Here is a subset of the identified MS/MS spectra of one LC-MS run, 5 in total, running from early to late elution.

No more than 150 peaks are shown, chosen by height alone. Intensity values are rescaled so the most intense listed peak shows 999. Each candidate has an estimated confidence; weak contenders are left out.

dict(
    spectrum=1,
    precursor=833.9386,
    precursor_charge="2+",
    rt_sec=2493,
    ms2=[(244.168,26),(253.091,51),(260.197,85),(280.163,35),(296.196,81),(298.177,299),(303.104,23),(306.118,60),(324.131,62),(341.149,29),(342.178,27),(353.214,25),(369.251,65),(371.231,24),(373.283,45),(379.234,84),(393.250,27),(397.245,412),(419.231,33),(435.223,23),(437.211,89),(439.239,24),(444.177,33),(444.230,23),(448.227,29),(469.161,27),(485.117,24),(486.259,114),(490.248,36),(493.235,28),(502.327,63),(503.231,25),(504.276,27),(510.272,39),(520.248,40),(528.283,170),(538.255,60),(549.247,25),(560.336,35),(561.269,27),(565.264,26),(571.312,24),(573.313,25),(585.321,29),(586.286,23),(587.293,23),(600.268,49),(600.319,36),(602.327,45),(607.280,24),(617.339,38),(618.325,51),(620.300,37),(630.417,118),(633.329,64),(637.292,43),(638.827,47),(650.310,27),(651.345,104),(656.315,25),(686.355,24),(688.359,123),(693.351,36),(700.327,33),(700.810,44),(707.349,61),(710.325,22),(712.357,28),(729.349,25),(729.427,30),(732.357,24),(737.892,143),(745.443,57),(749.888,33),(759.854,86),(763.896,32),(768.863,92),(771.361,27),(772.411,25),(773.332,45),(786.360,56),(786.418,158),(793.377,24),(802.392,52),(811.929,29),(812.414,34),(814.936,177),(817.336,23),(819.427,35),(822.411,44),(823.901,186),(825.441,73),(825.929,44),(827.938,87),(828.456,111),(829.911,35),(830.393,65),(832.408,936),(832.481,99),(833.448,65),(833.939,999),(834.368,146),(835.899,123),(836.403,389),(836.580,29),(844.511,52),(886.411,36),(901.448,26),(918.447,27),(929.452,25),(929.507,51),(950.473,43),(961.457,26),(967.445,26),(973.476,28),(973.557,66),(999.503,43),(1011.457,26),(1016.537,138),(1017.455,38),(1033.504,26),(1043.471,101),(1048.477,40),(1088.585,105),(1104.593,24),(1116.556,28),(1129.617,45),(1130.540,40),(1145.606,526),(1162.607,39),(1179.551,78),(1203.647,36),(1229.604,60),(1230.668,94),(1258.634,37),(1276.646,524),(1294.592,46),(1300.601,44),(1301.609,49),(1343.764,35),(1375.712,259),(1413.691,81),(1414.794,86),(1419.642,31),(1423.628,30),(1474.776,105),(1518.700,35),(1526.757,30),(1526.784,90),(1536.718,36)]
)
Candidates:
1. HDALTLSTPQVLESR [near certain]
Explained intensity: 27%
Peaks accounted for:
ion	m/z
b2	253.091
b3-18	306.118
b3	324.131
b4	437.211
y4-18	486.259
y4	504.276
b5-18	520.248
b5	538.255
b6-18	633.329
b6	651.345
b14-18^2	737.892
prec-17^2	825.441
y7	828.456
prec^2	833.939
y8	929.507
y9-17	999.503
y9	1016.537
y10	1129.617
b11-18	1145.606
y11	1230.668
y12	1343.764
y13	1414.794
b14-18	1474.776

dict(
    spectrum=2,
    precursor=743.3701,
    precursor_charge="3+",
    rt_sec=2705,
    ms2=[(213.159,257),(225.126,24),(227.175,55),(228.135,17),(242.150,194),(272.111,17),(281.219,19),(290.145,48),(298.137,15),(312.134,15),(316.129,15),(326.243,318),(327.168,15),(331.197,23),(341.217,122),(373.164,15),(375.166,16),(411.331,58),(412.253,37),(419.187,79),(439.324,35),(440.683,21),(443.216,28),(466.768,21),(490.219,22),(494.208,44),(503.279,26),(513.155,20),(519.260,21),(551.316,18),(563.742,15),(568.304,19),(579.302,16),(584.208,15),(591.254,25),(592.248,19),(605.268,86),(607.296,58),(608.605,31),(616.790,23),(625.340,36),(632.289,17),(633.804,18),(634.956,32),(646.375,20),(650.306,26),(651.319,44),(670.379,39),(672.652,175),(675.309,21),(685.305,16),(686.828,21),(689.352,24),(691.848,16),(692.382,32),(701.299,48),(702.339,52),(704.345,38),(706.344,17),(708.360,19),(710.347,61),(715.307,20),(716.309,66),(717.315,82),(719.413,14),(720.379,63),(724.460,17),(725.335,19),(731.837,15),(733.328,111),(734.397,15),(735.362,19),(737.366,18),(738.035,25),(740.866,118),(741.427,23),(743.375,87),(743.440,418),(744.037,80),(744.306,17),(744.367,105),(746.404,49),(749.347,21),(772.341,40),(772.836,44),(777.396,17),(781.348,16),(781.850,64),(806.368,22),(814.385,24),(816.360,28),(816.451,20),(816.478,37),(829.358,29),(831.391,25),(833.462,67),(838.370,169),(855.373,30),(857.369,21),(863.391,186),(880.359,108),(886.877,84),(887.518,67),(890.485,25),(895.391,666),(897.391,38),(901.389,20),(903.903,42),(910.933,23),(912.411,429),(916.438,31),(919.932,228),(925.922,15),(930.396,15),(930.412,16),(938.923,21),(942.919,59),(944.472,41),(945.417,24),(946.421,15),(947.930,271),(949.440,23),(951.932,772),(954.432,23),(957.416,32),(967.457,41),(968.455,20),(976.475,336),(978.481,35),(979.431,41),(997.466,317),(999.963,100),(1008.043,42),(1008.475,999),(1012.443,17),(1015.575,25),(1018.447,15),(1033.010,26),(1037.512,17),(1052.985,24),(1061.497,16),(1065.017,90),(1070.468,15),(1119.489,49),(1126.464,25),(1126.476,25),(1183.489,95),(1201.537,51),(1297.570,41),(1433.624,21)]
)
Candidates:
1. VLLLNNQHLGM(+15.99)VM(+15.99)QWEDR [near certain]
Explained intensity: 57%
Peaks accounted for:
ion	m/z
b2	213.159
internal-LL	227.175
internal-LN	228.135
y2	290.145
internal-WE	316.129
b3	326.243
internal-LLN	341.217
internal-VM(+15.99)Q	375.166
a4	411.331
y3	419.187
b4	439.324
y6^2	440.683
b8^2	466.768
y7^2	490.219
internal-NNQH	494.208
y8^2	563.742
y9^2	592.248
y4	605.268
b11^2	625.340
y15^3	634.956
y16^3	672.652
y17^3	710.347
y5-18	715.307
y11^2	717.315
y5	733.328
prec-18^3	737.366
y12-64^2	749.347
y12-18^2	772.341
y12-17^2	772.836
y12^2	781.348
y13-64^2	806.368
y6-64	816.360
y13-18^2	829.358
y13^2	838.370
y14-64^2	863.391
y6	880.359
y14-17^2	886.877
y14^2	895.391
y15-64^2	919.932
y15-18^2	942.919
y15^2	951.932
y16-64^2	976.475
y7	979.431
y16-17^2	999.963
y16^2	1008.475
y17-64^2	1033.010
y17^2	1065.017
y9-64	1119.489
y8	1126.464
y9	1183.489
y11	1433.624

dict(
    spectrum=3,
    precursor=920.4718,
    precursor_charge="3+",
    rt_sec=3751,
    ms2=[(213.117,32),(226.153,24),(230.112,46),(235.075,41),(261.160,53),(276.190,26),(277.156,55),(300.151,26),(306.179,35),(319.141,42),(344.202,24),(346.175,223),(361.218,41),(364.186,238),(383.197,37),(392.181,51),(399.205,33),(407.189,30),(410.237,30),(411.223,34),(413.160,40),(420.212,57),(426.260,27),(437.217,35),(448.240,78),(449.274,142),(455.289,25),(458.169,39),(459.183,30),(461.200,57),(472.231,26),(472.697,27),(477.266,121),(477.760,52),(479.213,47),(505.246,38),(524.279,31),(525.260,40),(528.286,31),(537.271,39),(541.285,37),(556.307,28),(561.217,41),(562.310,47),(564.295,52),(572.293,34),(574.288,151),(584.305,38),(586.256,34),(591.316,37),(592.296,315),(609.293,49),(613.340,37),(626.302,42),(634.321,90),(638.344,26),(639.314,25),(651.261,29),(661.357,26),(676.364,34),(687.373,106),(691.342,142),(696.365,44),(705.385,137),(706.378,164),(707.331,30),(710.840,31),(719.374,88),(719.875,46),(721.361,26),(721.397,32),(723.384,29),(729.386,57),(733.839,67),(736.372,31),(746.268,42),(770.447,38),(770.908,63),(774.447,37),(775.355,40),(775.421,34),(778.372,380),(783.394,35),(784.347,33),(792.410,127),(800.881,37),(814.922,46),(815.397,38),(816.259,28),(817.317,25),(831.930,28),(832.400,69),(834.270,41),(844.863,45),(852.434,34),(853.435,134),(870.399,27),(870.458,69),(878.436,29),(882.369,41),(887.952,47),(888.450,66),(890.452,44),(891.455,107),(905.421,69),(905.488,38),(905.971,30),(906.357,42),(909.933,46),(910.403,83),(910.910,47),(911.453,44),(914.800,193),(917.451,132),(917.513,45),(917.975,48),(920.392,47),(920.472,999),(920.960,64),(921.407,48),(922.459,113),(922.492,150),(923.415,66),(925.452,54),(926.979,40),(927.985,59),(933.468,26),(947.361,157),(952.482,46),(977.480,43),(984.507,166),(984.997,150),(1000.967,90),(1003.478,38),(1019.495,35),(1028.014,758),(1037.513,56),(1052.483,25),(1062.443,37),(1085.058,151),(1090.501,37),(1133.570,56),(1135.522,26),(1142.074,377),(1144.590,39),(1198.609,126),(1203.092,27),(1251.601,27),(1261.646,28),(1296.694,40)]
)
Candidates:
1. LSYLDLSNNSLTGLHPELGNMTTLR [very likely]
Explained intensity: 43%
Peaks accounted for:
ion	m/z
internal-YL	277.156
b3-18	346.175
b3	364.186
internal-YLD	392.181
a4	449.274
b4	477.266
internal-SYLD	479.213
b5-18	574.288
b5	592.296
y11-17^2	626.302
b6-18	687.373
b6	705.385
b7	792.410
b15^2	814.922
y16^2	870.458
b8-18	888.450
y8	905.488
prec-17^3	914.800
prec^3	920.472
b18^2	984.507
b9-17	1003.478
y19-17^2	1019.495
y19^2	1028.014
b10-17	1090.501
y21-17^2	1133.570
y21^2	1142.074
y22^2	1198.609
y11-17	1251.601

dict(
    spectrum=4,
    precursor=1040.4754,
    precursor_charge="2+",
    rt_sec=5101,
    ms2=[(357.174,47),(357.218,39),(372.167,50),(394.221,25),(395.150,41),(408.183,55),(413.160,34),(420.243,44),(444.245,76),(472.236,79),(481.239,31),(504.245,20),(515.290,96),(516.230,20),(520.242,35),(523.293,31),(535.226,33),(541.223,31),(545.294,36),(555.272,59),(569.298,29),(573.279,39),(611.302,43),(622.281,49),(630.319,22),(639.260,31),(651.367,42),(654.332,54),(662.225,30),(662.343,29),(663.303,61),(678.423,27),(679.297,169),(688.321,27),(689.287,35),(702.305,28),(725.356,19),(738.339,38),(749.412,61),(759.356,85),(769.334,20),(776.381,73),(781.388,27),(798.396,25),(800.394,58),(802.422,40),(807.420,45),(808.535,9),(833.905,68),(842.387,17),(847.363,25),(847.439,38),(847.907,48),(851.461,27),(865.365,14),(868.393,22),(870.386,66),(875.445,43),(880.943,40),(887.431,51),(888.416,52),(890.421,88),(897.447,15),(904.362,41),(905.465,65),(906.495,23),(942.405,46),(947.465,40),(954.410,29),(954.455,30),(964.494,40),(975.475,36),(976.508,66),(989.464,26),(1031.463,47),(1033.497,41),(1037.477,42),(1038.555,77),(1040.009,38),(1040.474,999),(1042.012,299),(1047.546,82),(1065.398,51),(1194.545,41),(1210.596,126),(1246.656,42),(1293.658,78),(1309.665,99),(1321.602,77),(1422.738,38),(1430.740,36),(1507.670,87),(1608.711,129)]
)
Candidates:
1. SLGDVTGEEFNMFMDFLK [very likely]
Explained intensity: 33%
Peaks accounted for:
ion	m/z
a5	444.245
b5	472.236
a6	545.294
b6-18	555.272
b6	573.279
b7	630.319
b8	759.356
y6	800.394
b9-18	870.386
prec-18^2	1031.463
prec^2	1040.474
y10	1321.602
y12	1507.670
y13	1608.711

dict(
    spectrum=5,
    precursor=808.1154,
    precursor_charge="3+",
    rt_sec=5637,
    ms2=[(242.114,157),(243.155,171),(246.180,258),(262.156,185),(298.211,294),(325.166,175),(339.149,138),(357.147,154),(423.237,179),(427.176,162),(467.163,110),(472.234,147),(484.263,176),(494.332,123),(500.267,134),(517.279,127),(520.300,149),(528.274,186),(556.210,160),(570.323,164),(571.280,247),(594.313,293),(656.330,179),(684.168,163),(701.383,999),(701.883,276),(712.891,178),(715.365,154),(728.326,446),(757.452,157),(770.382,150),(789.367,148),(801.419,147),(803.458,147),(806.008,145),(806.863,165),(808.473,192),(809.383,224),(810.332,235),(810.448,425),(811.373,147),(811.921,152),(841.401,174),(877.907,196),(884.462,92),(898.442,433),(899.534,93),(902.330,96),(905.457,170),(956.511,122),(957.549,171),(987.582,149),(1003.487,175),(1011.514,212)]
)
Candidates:
1. LAIIEYVPLLASQLGIGFFDDK [very likely]
Explained intensity: 15%
Species: Arabidopsis thaliana
Peaks accounted for:
ion	m/z
b3	298.211
y6	728.326
y7	841.401
y8	898.442
b8	899.534
y9	1011.514

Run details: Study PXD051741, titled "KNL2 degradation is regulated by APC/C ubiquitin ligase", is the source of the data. Derived from Arabidopsis thaliana. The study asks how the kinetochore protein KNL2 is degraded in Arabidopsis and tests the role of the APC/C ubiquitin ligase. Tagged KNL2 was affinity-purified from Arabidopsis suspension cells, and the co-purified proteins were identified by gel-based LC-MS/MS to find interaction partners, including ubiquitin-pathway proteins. Sample details: extract: IgG bead affinity purification, in-gel tryptic digest. Digestion of the proteins employed trypsin. Which instrument? maXis.